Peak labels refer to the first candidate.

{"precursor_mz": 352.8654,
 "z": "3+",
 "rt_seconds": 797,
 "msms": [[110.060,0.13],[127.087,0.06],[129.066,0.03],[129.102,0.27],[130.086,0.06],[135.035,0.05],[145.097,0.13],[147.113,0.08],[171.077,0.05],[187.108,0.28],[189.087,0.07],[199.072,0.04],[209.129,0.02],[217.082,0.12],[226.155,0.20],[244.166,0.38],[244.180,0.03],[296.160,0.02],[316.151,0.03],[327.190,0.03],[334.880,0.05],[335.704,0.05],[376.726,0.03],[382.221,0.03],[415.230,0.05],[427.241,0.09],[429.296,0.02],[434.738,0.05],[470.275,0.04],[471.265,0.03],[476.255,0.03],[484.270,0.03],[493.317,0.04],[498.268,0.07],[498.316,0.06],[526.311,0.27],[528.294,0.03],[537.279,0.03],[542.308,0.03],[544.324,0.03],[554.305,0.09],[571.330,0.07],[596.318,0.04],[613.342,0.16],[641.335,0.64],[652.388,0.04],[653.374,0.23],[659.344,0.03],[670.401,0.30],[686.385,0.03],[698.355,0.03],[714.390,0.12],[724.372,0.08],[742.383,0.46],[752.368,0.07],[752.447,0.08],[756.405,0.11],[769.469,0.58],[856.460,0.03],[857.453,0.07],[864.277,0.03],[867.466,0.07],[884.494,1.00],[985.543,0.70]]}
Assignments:
y(1)	147.113
y(2)	244.166
y(4)	415.230
y(5)	571.330
y(6)	670.401
y(6)(2+)	335.704
y(7)	769.469
y(8)	884.494
y(9)	985.543
y(1)-H2O	129.102
y(1)-NH3	130.086
y(2)-H2O	226.155
y(5)-NH3	554.305
y(6)-NH3	653.374
y(6)-NH3(2+)	327.190
y(7)-NH3	752.447
y(7)-NH3(2+)	376.726
y(8)-NH3	867.466
y(9)-H2O(2+)	484.270
a(2)	145.097
TD-CO internal	189.087
TD-H2O internal	199.072
TD internal	217.082
TDV internal	316.151
VRGN internal	427.241
DVVR internal	470.275
Possible identities: {"ATDVVRGNPK": 0.99}
PTMs: none | Chemical formula: C44H77N15O15 | Precursor mass error: +1.9 ppm | Share of listed intensity explained: 59% | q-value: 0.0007 | Taxon: Homo sapiens | Order taken from the database: G7-N8

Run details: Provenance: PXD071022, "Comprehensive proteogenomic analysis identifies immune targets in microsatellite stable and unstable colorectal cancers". Material from Homo sapiens was analysed. Conditions of this sample: material: primary tumor tissue (sigmoid colon); clinical group: colon adenocarcinoma; extract: HLA class I peptides (W6/32 immunoprecipitation). A protease was not used on the sample before the peptides were measured. Instrument used: Orbitrap Ascend.